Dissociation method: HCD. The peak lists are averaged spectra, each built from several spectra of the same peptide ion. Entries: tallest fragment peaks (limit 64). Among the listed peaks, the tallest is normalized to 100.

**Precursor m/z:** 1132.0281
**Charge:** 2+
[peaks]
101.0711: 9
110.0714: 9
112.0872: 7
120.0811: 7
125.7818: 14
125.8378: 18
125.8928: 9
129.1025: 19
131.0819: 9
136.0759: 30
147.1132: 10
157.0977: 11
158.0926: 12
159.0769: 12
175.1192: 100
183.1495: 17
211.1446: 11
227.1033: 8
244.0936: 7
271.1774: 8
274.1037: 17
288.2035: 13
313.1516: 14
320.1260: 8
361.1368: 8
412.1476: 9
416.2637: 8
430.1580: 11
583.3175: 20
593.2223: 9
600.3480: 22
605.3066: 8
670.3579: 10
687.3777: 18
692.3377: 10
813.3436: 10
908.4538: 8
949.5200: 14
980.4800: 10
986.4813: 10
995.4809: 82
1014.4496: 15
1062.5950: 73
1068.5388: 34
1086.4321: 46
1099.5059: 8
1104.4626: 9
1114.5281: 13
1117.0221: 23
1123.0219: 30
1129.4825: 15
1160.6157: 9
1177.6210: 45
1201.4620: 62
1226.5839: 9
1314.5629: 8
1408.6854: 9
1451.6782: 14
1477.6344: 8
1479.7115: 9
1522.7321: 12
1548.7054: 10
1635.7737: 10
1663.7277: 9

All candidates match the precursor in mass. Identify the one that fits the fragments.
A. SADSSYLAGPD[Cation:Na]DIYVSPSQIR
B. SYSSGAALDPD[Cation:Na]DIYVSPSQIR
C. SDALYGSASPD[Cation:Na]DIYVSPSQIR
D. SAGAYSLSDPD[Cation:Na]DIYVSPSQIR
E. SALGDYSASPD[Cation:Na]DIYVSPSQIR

Answer: A
Ion types: b and y; matched: 17 for A, 13 for B, 15 for C, 14 for D and 14 for E.

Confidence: 99%
Labelled peaks:
m/z 101.0711: immonium Q
m/z 112.0872: immonium R-NH3
m/z 131.0819: a2
m/z 136.0759: immonium Y
m/z 158.0926: y1-NH3
m/z 159.0769: b2
m/z 175.1192: y1
m/z 271.1774: y2-NH3
m/z 274.1037: b3
m/z 288.2035: y2
m/z 313.1516: internal PSQ
m/z 361.1368: b4
m/z 416.2637: y3
m/z 430.1580: b5-H2O
m/z 583.3175: y5-NH3
m/z 593.2223: b6-H2O
m/z 600.3480: y5
m/z 670.3579: y6-NH3
m/z 687.3777: y6
m/z 908.4538: y16++
m/z 949.5200: y8
m/z 986.4813: y18-H2O++
m/z 995.4809: y18++
m/z 1062.5950: y9
m/z 1086.4321: b11
m/z 1123.0219: prec-H2O++
m/z 1177.6210: y10
m/z 1201.4620: b12
m/z 1314.5629: b13
m/z 1451.6782: y13-NH3
m/z 1522.7321: y14-NH3
m/z 1663.7277: b16